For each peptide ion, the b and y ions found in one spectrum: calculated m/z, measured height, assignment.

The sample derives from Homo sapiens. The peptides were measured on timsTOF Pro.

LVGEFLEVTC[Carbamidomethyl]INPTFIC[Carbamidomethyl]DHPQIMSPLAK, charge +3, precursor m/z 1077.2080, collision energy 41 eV
  546.292 86 "b5"
  659.376 48 "b6"
  759.443 24 "y7"
  788.419 52 "b7"
  887.487 100 "b8"
  927.966 61 "y16^2+"
  984.555 45 "y9"
  984.987 88 "y17^2+"
  988.535 40 "b9"
  1041.529 79 "y18^2+"
  1121.545 55 "y19^2+"
  1121.614 40 "y10"
  1123.535 15 "b19^2+"
  1172.061 82 "b20^2+"
  1172.068 79 "y20^2+"
  1221.603 68 "y21^2+"
  1342.666 67 "y23^2+"
  1375.693 45 "b12"
  1509.232 38 "y26^2+"

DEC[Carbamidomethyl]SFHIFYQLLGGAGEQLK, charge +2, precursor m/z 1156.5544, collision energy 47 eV
  405.107 100 "b3"
  517.298 71 "y4"
  574.320 83 "y5"
  645.357 69 "y6"
  702.378 62 "y7"
  759.400 39 "y8"
  776.267 75 "b6"
  872.484 57 "y9"
  889.351 82 "b7"
  985.568 32 "y10"
  1199.483 41 "b9"
  1423.758 40 "y13"

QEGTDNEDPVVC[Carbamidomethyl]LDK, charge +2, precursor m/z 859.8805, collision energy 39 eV
  262.140 42 "y2"
  375.224 60 "y3"
  535.254 68 "y4"
  634.323 51 "y5"
  830.444 48 "y7"
  945.471 100 "y8"
  1074.514 57 "y9"
  1188.557 6 "y10"
  1590.695 32 "y14"

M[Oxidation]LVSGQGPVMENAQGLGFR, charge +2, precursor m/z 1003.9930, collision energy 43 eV
  261.127 68 "b2"
  862.453 28 "y8"
  885.450 53 "b9"
  991.496 54 "y9"
  1122.536 45 "y10"
  1375.679 100 "y13"
  1503.737 36 "y14"
  1560.759 8 "y15"

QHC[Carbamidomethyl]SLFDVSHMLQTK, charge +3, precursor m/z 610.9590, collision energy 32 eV
  248.160 52 "y2"
  376.219 34 "y3"
  422.721 42 "y7^2+"
  472.255 68 "y8^2+"
  489.303 42 "y4"
  513.187 54 "b4"
  529.769 52 "y9^2+"
  603.303 57 "y10^2+"
  606.267 56 "b10^2+"
  620.344 100 "y5"
  626.271 31 "b5"
  703.361 31 "y12^2+"
  728.329 29 "b12^2+"
  757.403 46 "y6"
  783.376 66 "y13^2+"
  842.882 17 "b14^2+"
  844.435 89 "y7"
  851.906 47 "y14^2+"
  888.367 36 "b7"
  943.503 43 "y8"
  987.435 20 "b8"
  1058.530 26 "y9"
  1205.598 22 "y10"